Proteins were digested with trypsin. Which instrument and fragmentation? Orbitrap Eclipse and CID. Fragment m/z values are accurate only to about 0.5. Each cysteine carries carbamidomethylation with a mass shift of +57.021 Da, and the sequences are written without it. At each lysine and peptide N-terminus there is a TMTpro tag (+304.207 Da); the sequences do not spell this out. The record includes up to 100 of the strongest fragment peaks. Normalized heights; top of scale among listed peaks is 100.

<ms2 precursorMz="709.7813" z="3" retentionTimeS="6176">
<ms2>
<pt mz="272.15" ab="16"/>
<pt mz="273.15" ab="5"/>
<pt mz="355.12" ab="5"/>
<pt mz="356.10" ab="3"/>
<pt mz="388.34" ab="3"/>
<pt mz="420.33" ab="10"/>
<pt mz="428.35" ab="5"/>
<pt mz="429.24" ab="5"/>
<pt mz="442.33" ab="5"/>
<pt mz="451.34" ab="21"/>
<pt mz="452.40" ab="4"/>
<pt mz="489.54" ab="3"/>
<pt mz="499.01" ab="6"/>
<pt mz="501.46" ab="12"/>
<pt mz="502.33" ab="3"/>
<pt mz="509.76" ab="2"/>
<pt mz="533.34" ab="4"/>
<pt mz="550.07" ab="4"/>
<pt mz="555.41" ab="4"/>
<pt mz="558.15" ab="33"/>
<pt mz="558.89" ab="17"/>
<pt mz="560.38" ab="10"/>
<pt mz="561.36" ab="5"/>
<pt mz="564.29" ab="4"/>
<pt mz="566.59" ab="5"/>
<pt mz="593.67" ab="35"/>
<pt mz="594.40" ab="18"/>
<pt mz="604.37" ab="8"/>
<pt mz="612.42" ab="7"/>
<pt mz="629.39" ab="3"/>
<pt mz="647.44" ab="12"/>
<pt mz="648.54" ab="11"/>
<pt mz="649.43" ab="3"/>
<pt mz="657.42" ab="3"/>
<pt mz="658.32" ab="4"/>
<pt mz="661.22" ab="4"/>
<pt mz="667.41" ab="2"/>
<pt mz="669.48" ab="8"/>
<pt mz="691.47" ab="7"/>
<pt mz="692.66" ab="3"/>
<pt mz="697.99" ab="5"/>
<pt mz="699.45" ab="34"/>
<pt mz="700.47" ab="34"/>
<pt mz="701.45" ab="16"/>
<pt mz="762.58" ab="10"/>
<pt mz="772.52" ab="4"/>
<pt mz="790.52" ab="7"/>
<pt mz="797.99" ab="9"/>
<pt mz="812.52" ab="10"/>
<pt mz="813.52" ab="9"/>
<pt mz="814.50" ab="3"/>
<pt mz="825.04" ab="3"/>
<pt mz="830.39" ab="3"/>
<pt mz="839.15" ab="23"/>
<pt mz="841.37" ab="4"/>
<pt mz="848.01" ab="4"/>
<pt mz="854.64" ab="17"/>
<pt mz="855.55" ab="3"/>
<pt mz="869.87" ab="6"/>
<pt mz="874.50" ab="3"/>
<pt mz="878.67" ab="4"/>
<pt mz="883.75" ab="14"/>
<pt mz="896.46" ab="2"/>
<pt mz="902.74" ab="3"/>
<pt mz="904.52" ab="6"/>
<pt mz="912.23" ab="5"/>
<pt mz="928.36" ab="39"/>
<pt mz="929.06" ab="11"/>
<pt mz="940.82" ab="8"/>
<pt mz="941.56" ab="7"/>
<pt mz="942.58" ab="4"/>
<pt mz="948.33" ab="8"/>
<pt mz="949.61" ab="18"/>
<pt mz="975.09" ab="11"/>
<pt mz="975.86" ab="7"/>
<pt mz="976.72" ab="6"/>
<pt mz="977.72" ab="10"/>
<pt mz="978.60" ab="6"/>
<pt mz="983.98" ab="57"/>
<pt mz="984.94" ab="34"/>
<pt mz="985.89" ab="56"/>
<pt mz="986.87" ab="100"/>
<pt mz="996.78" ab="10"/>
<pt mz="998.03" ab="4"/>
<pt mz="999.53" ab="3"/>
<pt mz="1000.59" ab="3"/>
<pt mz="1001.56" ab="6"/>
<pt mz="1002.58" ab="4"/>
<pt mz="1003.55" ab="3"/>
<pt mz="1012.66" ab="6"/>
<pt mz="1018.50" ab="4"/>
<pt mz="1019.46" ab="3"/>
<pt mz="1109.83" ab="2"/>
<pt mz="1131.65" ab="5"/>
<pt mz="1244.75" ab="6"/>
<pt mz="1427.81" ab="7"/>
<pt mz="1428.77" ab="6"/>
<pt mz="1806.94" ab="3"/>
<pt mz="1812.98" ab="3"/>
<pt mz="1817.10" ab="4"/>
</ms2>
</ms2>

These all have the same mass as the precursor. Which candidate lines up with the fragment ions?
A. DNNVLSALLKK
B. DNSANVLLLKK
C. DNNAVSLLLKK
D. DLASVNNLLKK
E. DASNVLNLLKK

D, peptide DLASVNNLLKK. b and y ions with a match: 16 for A, 17 for B, 16 for C, 22 for D and 16 for E.

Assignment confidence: 0.99
Peak labels: 451.34 is y1, 883.75 is y2, 996.78 is y3, 1109.83 is y4, 612.42 is y5^2, 669.48 is y6^2, 762.58 is y8^2, 797.99 is y9^2, 854.64 is y10^2, 420.33 is b1, 533.34 is b2, 604.37 is b3, 691.47 is b4, 790.52 is b5, 904.52 is b6, 1018.50 is b7, 1131.65 is b8, 566.59 is b8^2, 1244.75 is b9, 839.15 is b10^2, 772.52 is b5-H2O, 452.40 is y1+i, 692.66 is b4+i, 1019.46 is b7+i